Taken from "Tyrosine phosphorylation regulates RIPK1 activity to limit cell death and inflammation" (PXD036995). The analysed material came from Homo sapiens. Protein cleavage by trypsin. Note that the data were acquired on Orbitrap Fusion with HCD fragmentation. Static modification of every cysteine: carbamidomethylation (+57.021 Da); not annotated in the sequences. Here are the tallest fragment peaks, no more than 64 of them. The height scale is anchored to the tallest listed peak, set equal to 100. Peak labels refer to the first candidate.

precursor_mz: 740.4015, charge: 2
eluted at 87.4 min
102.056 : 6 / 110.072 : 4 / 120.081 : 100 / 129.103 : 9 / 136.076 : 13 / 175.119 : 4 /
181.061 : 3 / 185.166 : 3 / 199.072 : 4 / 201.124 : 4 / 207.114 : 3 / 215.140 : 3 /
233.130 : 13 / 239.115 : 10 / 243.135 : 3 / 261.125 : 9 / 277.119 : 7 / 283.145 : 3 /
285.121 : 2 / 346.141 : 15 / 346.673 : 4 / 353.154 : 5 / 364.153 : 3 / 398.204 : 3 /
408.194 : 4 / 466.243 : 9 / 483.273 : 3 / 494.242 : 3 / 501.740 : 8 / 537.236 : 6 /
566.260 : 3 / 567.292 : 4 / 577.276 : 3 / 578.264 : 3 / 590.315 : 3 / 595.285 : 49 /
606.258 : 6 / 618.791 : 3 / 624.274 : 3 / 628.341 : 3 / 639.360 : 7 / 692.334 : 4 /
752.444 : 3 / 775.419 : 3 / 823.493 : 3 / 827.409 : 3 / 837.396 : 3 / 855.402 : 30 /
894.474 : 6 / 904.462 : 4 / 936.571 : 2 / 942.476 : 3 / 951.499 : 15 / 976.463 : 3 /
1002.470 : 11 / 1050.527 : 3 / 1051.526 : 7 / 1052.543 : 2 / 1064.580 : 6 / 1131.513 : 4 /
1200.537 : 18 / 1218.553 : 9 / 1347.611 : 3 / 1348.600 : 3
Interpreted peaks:
mz,ion
102.06,immonium E
120.08,immonium F
129.10,y1-18
285.12,b4-18
398.20,b5-18
578.26,int. PEGFF
894.47,y8
951.50,y9
1064.58,y10
Candidates:
* GASSLLGPEGFFLGK 60%
* something else 40%
Measured neutral mass: 1478.788 Da